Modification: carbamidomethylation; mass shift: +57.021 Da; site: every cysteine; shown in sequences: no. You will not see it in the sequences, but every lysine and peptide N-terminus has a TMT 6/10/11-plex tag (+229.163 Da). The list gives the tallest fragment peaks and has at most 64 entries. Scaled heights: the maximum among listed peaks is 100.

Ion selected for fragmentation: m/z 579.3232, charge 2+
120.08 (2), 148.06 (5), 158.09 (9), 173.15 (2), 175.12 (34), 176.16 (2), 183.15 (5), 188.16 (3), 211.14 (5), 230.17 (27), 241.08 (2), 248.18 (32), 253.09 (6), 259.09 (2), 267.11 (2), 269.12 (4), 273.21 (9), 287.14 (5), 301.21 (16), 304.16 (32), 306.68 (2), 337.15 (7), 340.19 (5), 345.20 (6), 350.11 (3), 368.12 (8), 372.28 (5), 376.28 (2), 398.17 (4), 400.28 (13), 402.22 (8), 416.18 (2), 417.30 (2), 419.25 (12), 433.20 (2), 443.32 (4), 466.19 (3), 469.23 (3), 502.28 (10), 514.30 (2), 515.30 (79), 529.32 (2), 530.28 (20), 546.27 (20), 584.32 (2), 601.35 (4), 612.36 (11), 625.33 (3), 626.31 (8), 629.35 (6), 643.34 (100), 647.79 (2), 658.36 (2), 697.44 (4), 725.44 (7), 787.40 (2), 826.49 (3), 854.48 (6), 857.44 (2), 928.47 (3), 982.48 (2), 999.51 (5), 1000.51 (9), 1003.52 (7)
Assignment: AVDPLEER
Assignment confidence: very strong, 99%
Monoisotopic mass: 1156.6291 Da; Share of listed intensity explained: 65%; Source protein: 480-kDa ankyrinG (Ank3, W6PPR4); Location: 2761-2768; Order not fixed by the main ion series: none
Peaks accounted for: 175.12 -> y1, 304.16 -> y2, 433.20 -> y3, 643.34 -> y5, 857.44 -> y7, 301.21 -> b1, 400.28 -> b2, 515.30 -> b3, 612.36 -> b4, 725.44 -> b5, 854.48 -> b6, 158.09 -> y1-NH3, 287.14 -> y2-NH3, 416.18 -> y3-NH3, 625.33 -> y5-H2O, 626.31 -> y5-NH3, 273.21 -> a1, 372.28 -> a2, 697.44 -> a5, 826.49 -> a6, 183.15 -> int(PL-CO), 211.14 -> int(PL), 241.08 -> int(EE-H2O), 259.09 -> int(EE), 340.19 -> int(PLE), 469.23 -> int(PLEE), 230.17 -> intact tag

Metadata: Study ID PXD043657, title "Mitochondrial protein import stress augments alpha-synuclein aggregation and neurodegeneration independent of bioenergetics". The specimen is from Mus musculus. Experimental condition: material: spinal cord, Triton X-100 insoluble fraction; extract: 0.5% Triton X-100 insoluble fraction. Digest: trypsin. The experiment used Orbitrap Fusion Lumos as its mass spectrometer.